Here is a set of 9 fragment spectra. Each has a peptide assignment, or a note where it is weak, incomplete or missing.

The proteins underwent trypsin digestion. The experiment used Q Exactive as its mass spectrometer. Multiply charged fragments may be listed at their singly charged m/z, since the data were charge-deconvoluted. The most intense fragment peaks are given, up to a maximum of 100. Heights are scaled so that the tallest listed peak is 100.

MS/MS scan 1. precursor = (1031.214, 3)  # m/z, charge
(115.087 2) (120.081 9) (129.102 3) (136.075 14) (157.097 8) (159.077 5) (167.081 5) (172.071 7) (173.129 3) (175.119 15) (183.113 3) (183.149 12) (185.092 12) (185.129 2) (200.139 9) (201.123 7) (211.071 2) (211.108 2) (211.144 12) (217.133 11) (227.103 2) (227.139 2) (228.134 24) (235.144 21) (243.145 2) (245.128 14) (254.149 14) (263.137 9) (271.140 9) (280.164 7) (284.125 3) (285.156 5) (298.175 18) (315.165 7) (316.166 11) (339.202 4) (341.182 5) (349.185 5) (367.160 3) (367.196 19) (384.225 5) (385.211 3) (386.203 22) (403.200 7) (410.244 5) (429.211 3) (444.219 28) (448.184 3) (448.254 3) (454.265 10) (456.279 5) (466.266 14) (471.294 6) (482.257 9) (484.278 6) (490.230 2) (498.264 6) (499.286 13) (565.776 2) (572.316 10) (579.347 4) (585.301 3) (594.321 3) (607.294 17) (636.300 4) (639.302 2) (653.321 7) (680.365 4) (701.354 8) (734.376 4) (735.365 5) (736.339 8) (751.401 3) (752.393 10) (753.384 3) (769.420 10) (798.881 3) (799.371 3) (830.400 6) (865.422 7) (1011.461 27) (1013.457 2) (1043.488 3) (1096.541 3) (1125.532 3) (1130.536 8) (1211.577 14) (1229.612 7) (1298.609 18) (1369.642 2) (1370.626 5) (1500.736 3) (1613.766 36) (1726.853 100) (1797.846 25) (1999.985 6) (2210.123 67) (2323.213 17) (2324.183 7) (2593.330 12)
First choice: no confident match

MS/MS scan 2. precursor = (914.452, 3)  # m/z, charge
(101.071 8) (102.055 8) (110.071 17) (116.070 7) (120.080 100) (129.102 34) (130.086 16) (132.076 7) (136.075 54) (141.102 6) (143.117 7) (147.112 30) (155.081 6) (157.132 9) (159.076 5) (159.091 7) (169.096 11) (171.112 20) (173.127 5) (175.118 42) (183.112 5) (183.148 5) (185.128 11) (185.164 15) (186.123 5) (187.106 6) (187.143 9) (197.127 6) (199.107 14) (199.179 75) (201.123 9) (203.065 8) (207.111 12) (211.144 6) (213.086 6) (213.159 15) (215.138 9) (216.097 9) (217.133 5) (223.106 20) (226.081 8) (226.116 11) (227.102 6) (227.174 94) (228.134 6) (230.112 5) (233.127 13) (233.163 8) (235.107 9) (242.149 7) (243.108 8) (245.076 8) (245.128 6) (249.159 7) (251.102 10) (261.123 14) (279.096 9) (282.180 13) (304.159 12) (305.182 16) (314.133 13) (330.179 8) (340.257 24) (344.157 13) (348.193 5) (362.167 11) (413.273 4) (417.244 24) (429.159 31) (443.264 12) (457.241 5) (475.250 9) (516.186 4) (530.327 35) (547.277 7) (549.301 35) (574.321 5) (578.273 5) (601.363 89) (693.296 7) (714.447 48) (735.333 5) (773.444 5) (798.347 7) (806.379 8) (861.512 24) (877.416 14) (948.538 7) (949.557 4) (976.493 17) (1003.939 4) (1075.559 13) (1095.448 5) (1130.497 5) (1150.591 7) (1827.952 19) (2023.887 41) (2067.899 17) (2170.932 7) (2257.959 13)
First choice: not identified

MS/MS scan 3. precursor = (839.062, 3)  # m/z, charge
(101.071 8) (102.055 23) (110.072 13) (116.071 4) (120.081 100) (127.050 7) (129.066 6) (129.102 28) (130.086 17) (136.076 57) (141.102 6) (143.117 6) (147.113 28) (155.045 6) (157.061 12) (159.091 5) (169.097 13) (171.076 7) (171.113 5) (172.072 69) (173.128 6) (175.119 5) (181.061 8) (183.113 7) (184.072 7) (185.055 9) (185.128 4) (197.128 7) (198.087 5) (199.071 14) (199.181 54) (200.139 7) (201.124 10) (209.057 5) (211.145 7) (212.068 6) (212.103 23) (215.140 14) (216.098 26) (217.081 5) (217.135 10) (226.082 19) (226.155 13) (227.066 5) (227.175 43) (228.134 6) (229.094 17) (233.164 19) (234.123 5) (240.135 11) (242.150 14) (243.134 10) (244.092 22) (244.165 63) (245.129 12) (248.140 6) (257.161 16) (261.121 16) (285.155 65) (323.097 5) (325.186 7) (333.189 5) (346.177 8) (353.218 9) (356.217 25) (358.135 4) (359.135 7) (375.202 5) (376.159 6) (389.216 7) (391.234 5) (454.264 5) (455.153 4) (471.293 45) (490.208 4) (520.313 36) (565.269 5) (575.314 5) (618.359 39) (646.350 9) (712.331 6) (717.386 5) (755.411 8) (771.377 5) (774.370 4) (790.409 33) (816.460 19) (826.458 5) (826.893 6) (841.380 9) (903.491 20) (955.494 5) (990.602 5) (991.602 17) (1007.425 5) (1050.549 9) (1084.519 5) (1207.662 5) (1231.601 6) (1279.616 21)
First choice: not identified

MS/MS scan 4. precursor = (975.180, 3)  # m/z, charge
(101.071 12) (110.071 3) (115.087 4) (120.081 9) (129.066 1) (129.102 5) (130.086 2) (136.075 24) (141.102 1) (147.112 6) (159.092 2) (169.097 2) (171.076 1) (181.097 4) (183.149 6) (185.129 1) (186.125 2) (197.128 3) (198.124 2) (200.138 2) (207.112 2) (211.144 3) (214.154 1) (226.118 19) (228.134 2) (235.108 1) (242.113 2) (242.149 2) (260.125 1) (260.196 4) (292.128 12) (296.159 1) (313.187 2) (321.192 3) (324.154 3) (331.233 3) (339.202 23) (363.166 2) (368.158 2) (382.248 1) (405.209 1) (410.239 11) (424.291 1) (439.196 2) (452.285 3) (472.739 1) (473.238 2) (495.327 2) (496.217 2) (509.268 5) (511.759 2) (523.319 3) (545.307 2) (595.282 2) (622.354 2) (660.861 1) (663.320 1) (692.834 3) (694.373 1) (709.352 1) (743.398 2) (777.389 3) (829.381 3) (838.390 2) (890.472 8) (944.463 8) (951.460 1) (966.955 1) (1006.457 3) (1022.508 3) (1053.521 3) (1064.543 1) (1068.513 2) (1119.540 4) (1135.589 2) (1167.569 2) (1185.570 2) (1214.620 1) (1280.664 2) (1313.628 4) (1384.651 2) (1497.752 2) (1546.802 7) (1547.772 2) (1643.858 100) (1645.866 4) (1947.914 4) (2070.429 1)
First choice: unknown

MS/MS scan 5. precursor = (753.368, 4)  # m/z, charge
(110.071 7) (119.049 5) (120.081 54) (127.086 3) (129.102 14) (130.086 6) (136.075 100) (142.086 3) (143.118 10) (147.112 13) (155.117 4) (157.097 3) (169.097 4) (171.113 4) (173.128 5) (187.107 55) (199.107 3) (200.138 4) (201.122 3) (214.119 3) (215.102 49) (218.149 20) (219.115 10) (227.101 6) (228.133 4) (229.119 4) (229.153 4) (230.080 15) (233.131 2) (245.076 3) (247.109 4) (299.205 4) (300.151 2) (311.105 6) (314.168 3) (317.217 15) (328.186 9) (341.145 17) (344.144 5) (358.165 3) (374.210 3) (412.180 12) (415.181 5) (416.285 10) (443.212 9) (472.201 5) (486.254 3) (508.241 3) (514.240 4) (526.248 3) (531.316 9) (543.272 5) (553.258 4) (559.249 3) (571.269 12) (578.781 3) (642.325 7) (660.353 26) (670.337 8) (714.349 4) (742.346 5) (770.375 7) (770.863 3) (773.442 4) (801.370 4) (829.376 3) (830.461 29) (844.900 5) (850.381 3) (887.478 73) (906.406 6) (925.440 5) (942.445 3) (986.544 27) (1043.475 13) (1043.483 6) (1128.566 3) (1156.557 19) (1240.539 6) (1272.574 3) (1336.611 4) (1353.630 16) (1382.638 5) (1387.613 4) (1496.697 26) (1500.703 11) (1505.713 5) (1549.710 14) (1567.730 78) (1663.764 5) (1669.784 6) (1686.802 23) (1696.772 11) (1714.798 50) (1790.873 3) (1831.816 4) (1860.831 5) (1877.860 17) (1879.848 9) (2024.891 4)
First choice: unknown

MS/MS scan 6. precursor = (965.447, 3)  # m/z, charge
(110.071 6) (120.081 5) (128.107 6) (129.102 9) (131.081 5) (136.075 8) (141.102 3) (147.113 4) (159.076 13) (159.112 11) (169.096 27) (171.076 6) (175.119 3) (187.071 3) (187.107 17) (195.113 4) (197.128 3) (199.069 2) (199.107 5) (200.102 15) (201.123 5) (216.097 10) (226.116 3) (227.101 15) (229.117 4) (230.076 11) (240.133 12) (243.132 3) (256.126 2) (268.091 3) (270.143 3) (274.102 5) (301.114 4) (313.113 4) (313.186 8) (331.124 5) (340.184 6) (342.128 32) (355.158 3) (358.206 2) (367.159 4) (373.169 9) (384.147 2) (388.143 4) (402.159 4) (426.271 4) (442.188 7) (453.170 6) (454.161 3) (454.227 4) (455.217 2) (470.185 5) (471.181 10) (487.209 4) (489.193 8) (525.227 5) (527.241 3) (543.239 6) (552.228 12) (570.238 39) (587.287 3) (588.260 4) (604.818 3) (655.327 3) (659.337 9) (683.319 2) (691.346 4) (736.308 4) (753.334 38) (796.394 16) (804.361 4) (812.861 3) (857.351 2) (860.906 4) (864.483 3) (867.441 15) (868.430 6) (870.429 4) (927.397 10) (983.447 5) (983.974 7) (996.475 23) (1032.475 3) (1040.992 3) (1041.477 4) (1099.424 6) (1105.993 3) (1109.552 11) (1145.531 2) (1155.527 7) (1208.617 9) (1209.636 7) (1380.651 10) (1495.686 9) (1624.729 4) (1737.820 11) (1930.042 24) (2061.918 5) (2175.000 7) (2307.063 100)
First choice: none found

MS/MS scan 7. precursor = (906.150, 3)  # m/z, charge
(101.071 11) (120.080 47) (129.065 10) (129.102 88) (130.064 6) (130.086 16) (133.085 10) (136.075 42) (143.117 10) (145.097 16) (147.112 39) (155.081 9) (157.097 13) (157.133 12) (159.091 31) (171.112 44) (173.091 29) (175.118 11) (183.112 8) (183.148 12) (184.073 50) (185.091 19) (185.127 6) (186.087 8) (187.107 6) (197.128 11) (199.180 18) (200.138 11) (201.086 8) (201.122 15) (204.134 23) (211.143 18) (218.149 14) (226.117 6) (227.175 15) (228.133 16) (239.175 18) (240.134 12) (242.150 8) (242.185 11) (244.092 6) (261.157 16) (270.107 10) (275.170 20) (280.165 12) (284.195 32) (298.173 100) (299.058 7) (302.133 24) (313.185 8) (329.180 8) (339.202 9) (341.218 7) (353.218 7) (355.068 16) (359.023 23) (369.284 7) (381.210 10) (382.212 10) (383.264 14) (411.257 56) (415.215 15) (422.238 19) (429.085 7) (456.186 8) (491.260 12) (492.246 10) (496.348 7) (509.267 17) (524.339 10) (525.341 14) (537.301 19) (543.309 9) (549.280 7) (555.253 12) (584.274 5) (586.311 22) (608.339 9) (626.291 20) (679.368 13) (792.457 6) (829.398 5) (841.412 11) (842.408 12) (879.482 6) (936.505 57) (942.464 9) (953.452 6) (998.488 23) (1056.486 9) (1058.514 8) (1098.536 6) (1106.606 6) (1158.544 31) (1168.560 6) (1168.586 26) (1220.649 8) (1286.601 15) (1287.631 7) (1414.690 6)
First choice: none found

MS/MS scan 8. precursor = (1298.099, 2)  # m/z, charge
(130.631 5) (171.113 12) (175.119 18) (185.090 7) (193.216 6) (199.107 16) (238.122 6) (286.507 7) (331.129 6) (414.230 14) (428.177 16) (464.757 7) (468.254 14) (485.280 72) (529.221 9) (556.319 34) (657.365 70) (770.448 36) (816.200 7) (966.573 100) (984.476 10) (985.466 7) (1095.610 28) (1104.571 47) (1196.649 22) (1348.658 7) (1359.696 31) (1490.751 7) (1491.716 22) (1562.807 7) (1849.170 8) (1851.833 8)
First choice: unassigned

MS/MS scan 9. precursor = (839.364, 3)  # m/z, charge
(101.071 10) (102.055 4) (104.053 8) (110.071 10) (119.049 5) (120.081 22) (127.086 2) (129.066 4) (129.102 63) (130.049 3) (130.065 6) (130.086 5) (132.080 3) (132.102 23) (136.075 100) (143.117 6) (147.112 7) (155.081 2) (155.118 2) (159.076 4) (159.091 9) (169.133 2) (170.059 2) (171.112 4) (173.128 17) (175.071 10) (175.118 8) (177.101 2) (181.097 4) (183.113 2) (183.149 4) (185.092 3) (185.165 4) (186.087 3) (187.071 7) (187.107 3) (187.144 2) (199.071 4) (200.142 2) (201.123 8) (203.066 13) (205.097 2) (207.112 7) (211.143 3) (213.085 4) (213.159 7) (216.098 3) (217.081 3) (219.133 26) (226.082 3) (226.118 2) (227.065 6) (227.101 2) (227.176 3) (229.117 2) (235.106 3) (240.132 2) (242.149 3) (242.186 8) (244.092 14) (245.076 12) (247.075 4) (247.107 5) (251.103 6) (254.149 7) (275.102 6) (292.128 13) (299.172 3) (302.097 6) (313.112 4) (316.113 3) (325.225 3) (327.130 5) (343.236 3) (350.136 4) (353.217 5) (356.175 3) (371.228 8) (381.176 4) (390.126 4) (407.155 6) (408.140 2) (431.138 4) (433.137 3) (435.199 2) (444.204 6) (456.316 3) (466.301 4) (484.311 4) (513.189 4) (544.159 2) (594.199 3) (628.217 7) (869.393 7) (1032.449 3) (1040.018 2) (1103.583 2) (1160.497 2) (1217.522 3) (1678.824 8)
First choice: IKPDNADDYQGLMDADEYQDSI (0.90)
Molecular formula: C106H158N26O43S | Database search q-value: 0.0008 | Order not fixed by the main ion series: I1-K2, P3-D8, L12-D20
Annotated peaks:
136.075	Imm-Y
219.133	y2
132.102	y1
101.071	Imm-Q
104.053	Imm-M
201.123	y2-H2O
242.186	b2
869.393	b8
628.217	int PDNADD
302.097	int ADD
444.204	y4-H2O
407.155	int DYQ
327.130	int PDN
431.138	int DADE
513.189	int PDNAD
102.055	Imm-E
390.126	int DEY-H2O
316.113	int ADE
1217.522	b11
433.137	int MDAD
1032.449	b9
408.140	int DEY
435.199	b8²⁺
1160.497	b10